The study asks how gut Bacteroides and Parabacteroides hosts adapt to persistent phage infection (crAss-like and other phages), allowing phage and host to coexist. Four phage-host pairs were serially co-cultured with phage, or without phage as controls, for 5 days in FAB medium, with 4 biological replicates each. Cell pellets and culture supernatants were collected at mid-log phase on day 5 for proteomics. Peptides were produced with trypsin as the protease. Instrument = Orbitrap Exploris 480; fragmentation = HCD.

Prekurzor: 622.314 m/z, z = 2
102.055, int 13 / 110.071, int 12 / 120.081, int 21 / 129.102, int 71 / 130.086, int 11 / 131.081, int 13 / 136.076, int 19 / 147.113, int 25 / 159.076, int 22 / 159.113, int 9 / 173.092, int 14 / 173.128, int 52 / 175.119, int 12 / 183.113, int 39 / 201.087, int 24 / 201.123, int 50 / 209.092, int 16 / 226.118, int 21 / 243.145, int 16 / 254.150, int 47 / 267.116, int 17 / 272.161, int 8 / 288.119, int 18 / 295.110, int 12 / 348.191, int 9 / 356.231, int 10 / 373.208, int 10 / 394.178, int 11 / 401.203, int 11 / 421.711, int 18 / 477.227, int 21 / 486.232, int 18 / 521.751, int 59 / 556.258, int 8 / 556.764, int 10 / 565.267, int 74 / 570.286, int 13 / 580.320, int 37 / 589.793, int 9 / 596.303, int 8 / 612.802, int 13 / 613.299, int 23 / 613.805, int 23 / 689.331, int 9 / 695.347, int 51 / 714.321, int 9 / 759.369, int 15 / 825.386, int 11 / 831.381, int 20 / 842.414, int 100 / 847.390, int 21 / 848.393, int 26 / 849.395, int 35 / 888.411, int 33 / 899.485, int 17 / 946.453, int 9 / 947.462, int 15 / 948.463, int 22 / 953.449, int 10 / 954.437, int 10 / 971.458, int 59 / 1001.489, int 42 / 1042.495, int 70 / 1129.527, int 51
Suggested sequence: LSAEFDNYRK isolated at M+1 (0.90)
Modifications: none; Chemical formula: C55H83N15O18; Intensity explained: 72%; Backbone bonds with an ion: 7 of 9; Residues the ladder does not order: N7-R9
Assigned peaks:
ion	m/z
y1	147.113
y4	580.320
y5	695.347
y6	842.414
y6++	421.711
y7	971.458
y7++	486.232
y8	1042.495
y8++	521.751
y9	1129.527
y9++	565.267
b2	201.123
b3	272.161
b4	401.203
y1-H2O	129.102
y1-NH3	130.086
y6-NH3	825.386
y7-H2O	953.449
y7-NH3	954.437
y7-H2O++	477.227
y9-H2O++	556.258
b2-H2O	183.113
b3-H2O	254.150
a2	173.128
a4	373.208
prec-H2O++	612.802
prec-NH3++	613.299
internal SA-CO	131.081
internal SA	159.076
internal AE-CO	173.092
internal AE	201.087
internal SAE	288.119
immonium E	102.055
immonium F	120.081
immonium Y	136.076
y9-H2O++ isotope	556.764
prec-NH3++ isotope	613.805
Looks chimeric with: NKLEYTFSNK (2+, m/z 622.32): b2 243.145, b3 356.231, y5 596.303, y6 759.369, y7 888.411, y8 1001.489